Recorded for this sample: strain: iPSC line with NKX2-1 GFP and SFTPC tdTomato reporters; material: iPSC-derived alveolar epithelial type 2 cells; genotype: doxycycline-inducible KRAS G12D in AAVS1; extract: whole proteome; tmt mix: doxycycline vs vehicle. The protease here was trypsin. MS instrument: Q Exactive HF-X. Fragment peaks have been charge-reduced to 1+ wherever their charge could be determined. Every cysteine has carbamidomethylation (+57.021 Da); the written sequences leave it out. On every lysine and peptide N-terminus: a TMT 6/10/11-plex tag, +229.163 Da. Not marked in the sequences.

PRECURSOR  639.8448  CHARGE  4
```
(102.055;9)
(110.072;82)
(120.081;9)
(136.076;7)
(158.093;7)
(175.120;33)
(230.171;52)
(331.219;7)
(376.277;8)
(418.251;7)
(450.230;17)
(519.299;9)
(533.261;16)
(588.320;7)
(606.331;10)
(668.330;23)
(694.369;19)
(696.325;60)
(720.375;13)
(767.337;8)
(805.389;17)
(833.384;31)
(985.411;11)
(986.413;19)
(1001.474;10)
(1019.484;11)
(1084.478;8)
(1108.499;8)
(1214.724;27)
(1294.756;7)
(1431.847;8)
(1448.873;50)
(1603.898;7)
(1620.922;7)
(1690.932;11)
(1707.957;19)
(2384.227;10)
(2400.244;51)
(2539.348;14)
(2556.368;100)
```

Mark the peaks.
y1 +R 175.12 | y6 694.37 | y10 1448.87 | y12 +GD 1620.92 | y13 +S 1707.96 | b1 +T 331.22 | b2 +S 418.25 | b3 +T 519.30 | b4 +S 606.33 | b5 +N 720.38 | b9 1108.50 | y1-NH3 158.09 | y10-NH3 1431.85 | y12-NH3 1603.90 | y13-NH3 1690.93 | b4-H2O 588.32 | precursor 2556.37 | imm E 102.06 | imm F 120.08 | tag ion 230.17

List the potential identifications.
TSTSNESGDQLKRPFGAFR
Match probability: 0.99
Other possibilities: none close